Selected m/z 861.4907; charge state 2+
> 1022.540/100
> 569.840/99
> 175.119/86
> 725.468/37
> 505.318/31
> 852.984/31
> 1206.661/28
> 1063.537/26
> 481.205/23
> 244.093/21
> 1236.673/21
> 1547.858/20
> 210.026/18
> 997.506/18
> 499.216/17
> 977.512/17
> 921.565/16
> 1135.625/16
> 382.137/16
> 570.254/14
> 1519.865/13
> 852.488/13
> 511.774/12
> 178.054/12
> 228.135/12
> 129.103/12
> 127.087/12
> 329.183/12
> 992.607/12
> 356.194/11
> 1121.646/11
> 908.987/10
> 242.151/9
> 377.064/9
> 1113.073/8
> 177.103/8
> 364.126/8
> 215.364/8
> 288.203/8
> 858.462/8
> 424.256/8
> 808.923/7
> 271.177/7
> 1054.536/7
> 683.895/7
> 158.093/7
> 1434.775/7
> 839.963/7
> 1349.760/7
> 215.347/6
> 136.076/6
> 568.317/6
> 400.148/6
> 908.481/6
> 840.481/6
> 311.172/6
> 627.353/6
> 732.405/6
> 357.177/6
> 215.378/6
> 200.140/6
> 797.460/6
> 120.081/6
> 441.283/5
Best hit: AGLNLDEAGRPNLILR (0.99)
PTMs: none
Calculated mass: 1720.9584 Da
From protein: Uncharacterized protein (NITINOP_0677, A0A0S4KTF0)
Residues: 264-279
Taxon: Candidatus Nitrospira
Measured neutral mass: 1720.967 Da
Residues the ladder does not order: A1-G2, A8-R10, P11-I14
Marked peaks: 569.840 is y10^2 | 175.119 is y1 | 725.468 is y6 | 505.318 is y9^2 | 1236.673 is y11-17 | 1547.858 is b15 | 997.506 is b10 | 921.565 is y8-17 | 1519.865 is a15 | 852.488 is parent-18^2 | 228.135 is int LN | 992.607 is y9-17 | 356.194 is b4 | 1121.646 is y10-17 | 242.151 is b3 | 288.203 is y2 | 271.177 is y2-17 | 683.895 is y12^2 | 158.093 is y1-17 | 1434.775 is b14 | 1349.760 is y12-17 | 627.353 is y11^2 | 732.405 is y13-17^2 | 200.140 is int LN-28 | 797.460 is y14^2

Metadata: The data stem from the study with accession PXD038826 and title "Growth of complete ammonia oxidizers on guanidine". Species: Candidatus Nitrospira inopinata. Proteins were cut into peptides with trypsin. Precursors were fragmented using HCD; instrument: Q Exactive HF.